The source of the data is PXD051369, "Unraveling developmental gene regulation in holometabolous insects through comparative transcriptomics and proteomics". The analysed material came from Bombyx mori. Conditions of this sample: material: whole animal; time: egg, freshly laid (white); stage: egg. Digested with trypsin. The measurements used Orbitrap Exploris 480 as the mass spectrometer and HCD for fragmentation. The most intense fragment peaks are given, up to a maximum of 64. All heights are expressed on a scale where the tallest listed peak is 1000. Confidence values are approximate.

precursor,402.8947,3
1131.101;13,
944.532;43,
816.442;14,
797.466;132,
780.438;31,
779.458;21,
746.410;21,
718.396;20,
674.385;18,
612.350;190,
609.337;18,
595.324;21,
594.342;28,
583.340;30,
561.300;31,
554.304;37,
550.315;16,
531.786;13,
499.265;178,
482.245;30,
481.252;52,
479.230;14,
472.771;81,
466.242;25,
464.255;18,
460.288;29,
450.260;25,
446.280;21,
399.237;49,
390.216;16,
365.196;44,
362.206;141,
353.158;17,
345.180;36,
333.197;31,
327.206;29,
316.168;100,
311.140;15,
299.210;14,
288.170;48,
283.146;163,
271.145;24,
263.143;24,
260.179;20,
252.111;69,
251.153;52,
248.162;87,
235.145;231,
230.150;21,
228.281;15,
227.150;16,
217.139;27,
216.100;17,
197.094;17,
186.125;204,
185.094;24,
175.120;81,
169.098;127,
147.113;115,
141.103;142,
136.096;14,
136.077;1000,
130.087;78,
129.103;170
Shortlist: {"VYFK[Carbamidomethyl]IHNTK": "90%"}
Monoisotopic mass: 1205.6557 Da
Mass error: +5.4 ppm
Bonds covered: 8 of 8
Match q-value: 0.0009
Neutral mass: 1205.662 Da
Order taken from the database: none
Interpreted peaks:
1131.101;13 = unassigned,
944.532;43 = y7,
816.442;14 = unassigned,
797.466;132 = y6,
780.438;31 = y6-NH3,
779.458;21 = y6-H2O,
746.410;21 = unassigned,
718.396;20 = unassigned,
674.385;18 = unassigned,
612.350;190 = y5,
609.337;18 = unassigned,
595.324;21 = b4,
594.342;28 = y5-H2O,
583.340;30 = internal FK[Carbamidomethyl]IH,
561.300;31 = unassigned,
554.304;37 = y8++,
550.315;16 = internal K[Carbamidomethyl]IHN,
531.786;13 = unassigned,
499.265;178 = y4,
482.245;30 = unassigned,
481.252;52 = y4-H2O,
479.230;14 = unassigned,
472.771;81 = y7++,
466.242;25 = internal IHNT,
464.255;18 = y7-NH3++,
460.288;29 = unassigned,
450.260;25 = unassigned,
446.280;21 = internal FK[Carbamidomethyl]I,
399.237;49 = y6++,
390.216;16 = unassigned,
365.196;44 = internal IHN,
362.206;141 = y3,
353.158;17 = internal HNT,
345.180;36 = y3-NH3,
333.197;31 = unassigned,
327.206;29 = unassigned,
316.168;100 = unassigned,
311.140;15 = internal YF,
299.210;14 = internal K[Carbamidomethyl]I,
288.170;48 = unassigned,
283.146;163 = internal YF-CO,
271.145;24 = unassigned,
263.143;24 = b2,
260.179;20 = unassigned,
252.111;69 = internal HN,
251.153;52 = internal IH,
248.162;87 = y2,
235.145;231 = a2,
230.150;21 = y2-H2O,
228.281;15 = unassigned,
227.150;16 = unassigned,
217.139;27 = unassigned,
216.100;17 = internal NT,
197.094;17 = unassigned,
186.125;204 = unassigned,
185.094;24 = unassigned,
175.120;81 = unassigned,
169.098;127 = unassigned,
147.113;115 = y1,
141.103;142 = unassigned,
136.096;14 = unassigned,
136.077;1000 = immonium Y,
130.087;78 = y1-NH3,
129.103;170 = y1-H2O